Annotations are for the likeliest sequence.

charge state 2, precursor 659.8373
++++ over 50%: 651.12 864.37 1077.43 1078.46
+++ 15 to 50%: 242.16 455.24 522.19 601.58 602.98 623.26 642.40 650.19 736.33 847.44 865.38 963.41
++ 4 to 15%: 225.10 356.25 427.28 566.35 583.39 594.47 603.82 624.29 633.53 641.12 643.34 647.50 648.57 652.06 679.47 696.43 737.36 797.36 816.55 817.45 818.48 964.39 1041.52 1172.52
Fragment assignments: b2-NH3 225.10, b2 242.16, b3 356.25, a4 427.28, b4 455.24, y4 522.19, b5-NH3 566.35, b5 583.39, y10-H2O^2+ 594.47, y5 623.26, y5 13C 624.29, p-H2O^2+ 651.12, b6-NH3 679.47, b6 696.43, y6 736.33, y6 13C 737.36, b7 797.36, y7-NH3 847.44, y7 864.37, y7 13C 865.38, y8 963.41, y8 13C 964.39, b9 1041.52, y9 1077.43, y9 13C 1078.46, b10 1172.52
ID: IQNVQLTDEMK 99%
Chemical formula: C55H95N15O20S; Calculated mass: 1317.6599 Da; Bond coverage: 8 of 10; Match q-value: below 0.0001; Neutral mass: 1317.660 Da; Order not fixed by the main ion series: I1-Q2, D8-E9

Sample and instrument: Species sampled: Magallana gigas. Conditions of this sample: material: gill mitochondria; extract: phosphoprotein-enriched mitochondrial proteins. Digestion enzyme: trypsin. Fragment masses are of low resolution, good to about 0.5 m/z.